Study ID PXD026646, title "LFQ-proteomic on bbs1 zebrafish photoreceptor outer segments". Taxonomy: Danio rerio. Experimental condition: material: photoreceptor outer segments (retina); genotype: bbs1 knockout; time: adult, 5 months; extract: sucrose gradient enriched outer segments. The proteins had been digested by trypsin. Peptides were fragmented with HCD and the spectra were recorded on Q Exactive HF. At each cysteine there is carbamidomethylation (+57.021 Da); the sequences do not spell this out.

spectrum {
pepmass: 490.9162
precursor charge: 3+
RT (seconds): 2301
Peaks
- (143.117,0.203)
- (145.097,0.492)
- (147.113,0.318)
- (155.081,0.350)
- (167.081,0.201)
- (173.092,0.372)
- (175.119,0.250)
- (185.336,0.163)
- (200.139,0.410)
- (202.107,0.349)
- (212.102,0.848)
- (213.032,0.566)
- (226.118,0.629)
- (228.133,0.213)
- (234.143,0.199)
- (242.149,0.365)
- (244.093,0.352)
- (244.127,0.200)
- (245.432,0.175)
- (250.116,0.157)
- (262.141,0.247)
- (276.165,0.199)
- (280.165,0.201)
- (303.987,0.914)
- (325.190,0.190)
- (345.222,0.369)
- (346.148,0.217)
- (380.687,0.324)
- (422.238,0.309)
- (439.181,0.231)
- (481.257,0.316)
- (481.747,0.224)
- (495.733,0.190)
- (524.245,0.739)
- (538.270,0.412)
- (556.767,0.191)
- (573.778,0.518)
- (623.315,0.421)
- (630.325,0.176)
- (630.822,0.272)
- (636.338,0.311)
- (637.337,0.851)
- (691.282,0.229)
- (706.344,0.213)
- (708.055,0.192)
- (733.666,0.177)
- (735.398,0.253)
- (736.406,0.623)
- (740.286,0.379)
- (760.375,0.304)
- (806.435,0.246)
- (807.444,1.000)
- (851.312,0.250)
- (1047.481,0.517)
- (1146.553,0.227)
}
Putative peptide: PNIVGTEHYDVAR
Est. probability: 0.99
Lower-ranked matches: none close
Mods: none; Molecular formula: C64H99N19O21; Theoretical neutral mass: 1469.7263 Da; Matched intensity: 28%; Backbone bonds with an ion: 8 of 12; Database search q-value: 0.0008; Protein match: ATP synthase subunit beta (atp5f1b, A8WGC6); Residues: 399-411; Species: Danio rerio; Order not shown by the fragments: P1-N2, T6-E7, Y9-D10, V11-A12
Peaks accounted for: 175.119 = y1; 212.102 = b2; 325.190 = b3; 345.222 = y3; 380.687 = y6^2+; 495.733 = y8^2+; 524.245 = y9^2+; 573.778 = y10^2+; 623.315 = y5; 630.325 = y11^2+; 630.822 = y11^2+ 13C; 760.375 = y6; 1047.481 = y9; 1146.553 = y10